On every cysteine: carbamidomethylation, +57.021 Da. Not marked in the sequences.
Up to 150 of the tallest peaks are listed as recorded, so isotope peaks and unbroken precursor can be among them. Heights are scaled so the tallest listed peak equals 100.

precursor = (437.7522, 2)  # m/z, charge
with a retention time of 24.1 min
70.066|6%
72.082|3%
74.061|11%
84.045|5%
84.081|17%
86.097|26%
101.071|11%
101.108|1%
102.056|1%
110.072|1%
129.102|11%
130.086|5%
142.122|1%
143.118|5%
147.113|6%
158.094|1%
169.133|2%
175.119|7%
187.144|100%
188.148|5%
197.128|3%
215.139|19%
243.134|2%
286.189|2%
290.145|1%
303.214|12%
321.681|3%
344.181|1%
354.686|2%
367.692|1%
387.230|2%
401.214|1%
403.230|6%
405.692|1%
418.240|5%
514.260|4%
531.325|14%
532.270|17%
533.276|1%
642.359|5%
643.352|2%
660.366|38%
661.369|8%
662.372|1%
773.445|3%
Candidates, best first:
* TLEIDRK: 99%
Mods: none
Formula: C37H67N11O13
Calculated mass: 873.4920 Da
Explained intensity: 82%
Bond coverage: 6 of 6
Stretches of unproven order: none
Matched peaks: 147.11 y1, 303.21 y2, 418.24 y3, 531.33 y4, 660.37 y5, 773.45 y6, 387.23 y6^2, 215.14 b2, 344.18 b3, 129.10 y1-H2O, 130.09 y1-NH3, 286.19 y2-NH3, 401.21 y3-NH3, 642.36 y5-H2O, 321.68 y5-H2O^2, 197.13 b2-H2O, 74.06 a1, 187.14 a2, 243.13 int(LE), 514.26 int(EIDR), 84.05 imm E-H2O, 84.08 imm K-NH3, 86.10 imm L/I, 101.11 imm K, 102.06 imm E, 188.15 a2 isotope, 661.37 y5 isotope, 662.37 y5 2nd isotope

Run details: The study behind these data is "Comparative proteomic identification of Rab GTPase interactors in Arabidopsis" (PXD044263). This sample is of Arabidopsis thaliana origin. Sample conditions: strain: Col-0; material: roots; treatment: naphthyl acetic acid; dose: 5 µM; time: 3 days after treatment (17 days growth); medium: 0.3x Murashige and Skoog, 1% sucrose, liquid; extract: anti-GFP co-immunoprecipitation of crosslinked microsomes. Digested with trypsin. Instrument | Q Exactive.